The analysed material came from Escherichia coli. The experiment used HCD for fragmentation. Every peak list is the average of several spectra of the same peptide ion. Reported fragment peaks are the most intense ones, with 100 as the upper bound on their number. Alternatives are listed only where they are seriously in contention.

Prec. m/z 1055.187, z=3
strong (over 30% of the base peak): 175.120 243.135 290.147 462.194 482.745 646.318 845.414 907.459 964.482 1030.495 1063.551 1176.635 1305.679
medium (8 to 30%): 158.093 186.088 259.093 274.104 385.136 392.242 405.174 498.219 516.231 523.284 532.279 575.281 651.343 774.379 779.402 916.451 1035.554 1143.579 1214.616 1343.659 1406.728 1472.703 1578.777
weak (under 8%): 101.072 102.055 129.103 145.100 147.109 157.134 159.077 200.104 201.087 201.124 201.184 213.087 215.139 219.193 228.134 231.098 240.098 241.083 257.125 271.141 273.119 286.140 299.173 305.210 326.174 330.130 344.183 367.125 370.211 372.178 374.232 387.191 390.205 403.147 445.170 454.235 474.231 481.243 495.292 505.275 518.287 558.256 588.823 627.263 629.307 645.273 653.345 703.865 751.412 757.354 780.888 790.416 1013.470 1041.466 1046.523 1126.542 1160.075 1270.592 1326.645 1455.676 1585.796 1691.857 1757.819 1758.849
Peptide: (+304.21)-SMQQQGVLETGDLEEALNAAQAIGDDR 99%
PTMs: an iTRAQ 8-plex tag on the N-terminus
Molecular formula: C123[13C]7H215N38[15N]O50S
Explained intensity: 86%
Source protein: Uncharacterized protein YpfJ (ypfJ, P64429)
Organism: Escherichia coli
Residues whose order the peaks leave open: G11-D12
Peak labels:
101.072	immonium Q
102.055	immonium E
158.093	y1-NH3
159.077	internal-TG
175.120	y1
186.088	internal-QG
200.104	internal-AQ
201.087	internal-EA
213.087	internal-ET-H2O
215.139	internal-LE-CO
228.134	internal-LN
231.098	internal-ET
241.083	internal-EE-H2O
243.135	internal-LE
257.125	internal-QQ
259.093	internal-EE
271.141	internal-AAQ
273.119	y2-NH3
274.104	internal-TGD
286.140	internal-GDL
290.147	y2
299.173	internal-ALN
305.210	tag ion
326.174	internal-LET-H2O
330.130	internal-EEA
344.183	internal-LET
370.211	internal-ALNA
372.178	internal-LEE
387.191	internal-TGDL
392.242	b1
403.147	internal-ETGD
405.174	y3
445.170	y4-NH3
462.194	y4
495.292	a2
505.275	b2-H2O
516.231	internal-MQQQ
523.284	b2
558.256	y5-NH3
575.281	y5
646.318	y6
651.343	b3
751.412	a4
757.354	y7-NH3
774.379	y7
779.402	b4
845.414	y8
907.459	b5
916.451	y9
964.482	b6
1013.470	y10-NH3
1030.495	y10
1035.554	a7
1046.523	b7-NH3
1063.551	b7
1126.542	y11-NH3
1143.579	y11
1176.635	b8
1214.616	y12
1305.679	b9
1326.645	y13-NH3
1343.659	y13
1406.728	b10
1455.676	y14-NH3
1472.703	y14
1578.777	b12
1585.796	y15
1691.857	b13
1757.819	y17
1758.849	y17+i